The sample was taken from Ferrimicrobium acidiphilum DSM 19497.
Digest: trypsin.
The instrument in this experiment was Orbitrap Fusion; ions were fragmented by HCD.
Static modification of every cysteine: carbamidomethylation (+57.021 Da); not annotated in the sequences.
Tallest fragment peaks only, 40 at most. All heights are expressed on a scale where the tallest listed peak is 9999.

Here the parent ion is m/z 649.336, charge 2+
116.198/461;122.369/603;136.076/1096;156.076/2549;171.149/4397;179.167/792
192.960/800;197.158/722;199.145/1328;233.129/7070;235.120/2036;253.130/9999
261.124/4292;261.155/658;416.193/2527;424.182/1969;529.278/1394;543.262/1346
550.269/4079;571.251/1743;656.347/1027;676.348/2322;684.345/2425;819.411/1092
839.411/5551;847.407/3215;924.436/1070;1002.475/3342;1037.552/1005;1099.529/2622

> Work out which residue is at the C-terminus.
H (histidine).

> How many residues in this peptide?
Residue count: 10.

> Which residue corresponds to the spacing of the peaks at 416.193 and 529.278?
gap=113.085; residue=leucine or isoleucine (L/I); residue mass=113.084

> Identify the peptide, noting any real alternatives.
{"VVPYYFLYPH": "99%"}

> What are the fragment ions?
imm. Y = 136.076; y1 = 156.076; a2 = 171.149; b2 = 199.145; internal PY-CO = 233.129; y2-H2O = 235.120; y2 = 253.130; internal PY = 261.124; y3 = 416.193; y4 = 529.278; y8++ = 550.269; y5 = 676.348; internal PYYFL = 684.345; y6 = 839.411; internal PYYFLY = 847.407; y7 = 1002.475; y8 = 1099.529